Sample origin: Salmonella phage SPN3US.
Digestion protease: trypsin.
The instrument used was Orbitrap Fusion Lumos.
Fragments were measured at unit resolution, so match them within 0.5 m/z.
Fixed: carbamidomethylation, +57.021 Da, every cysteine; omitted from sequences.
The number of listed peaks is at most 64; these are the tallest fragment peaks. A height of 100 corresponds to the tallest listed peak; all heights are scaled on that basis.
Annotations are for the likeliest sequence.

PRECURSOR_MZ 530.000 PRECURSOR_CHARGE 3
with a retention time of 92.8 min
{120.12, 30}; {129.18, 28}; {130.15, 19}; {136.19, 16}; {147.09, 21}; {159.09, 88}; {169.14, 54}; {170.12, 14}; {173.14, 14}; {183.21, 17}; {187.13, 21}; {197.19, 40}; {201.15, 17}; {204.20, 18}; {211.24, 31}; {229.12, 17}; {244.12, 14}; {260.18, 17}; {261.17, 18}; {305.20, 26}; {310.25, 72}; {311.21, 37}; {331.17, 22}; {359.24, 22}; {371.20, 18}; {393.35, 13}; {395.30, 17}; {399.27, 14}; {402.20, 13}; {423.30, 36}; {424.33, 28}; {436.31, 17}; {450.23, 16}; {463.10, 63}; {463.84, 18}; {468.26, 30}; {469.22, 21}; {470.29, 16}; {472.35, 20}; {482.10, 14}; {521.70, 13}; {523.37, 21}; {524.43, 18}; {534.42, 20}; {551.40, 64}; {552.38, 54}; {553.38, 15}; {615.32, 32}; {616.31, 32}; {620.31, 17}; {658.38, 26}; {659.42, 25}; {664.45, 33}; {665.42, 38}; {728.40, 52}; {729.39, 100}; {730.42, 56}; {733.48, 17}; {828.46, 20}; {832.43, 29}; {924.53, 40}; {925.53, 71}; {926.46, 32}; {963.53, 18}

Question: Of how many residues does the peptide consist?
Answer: 14 amino acid residues.

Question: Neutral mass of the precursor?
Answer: 1586.978 Da, calculated as (m/z − 1.00728) × 3.

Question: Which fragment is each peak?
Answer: y1 +K at 147.09 | y2 +G at 204.20 | y3 +T at 305.20 | y4 +Y at 468.26 | y5 +F at 615.32 | y6 +L at 728.40 | y8 +PV at 924.53 | y8++ at 463.10 | b5 at 551.40 | b6 +I at 664.45 | y2-NH3 at 187.13 | y4-H2O at 450.23 | b5-NH3 at 534.42 | a5 at 523.37 | immonium F at 120.12 | immonium Y at 136.19

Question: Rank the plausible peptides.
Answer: KLPLVIPVLFYTGK (confident)

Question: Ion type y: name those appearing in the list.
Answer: y1, y2, y3, y4, y5, y6 and y8.

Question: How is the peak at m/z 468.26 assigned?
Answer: m/z 468.26 = y4; the last 4 residues (YTGK), charge 1+.

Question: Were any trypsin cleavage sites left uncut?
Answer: Missed cleavage count: 1; located after K1.

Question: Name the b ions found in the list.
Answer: b5 and b6.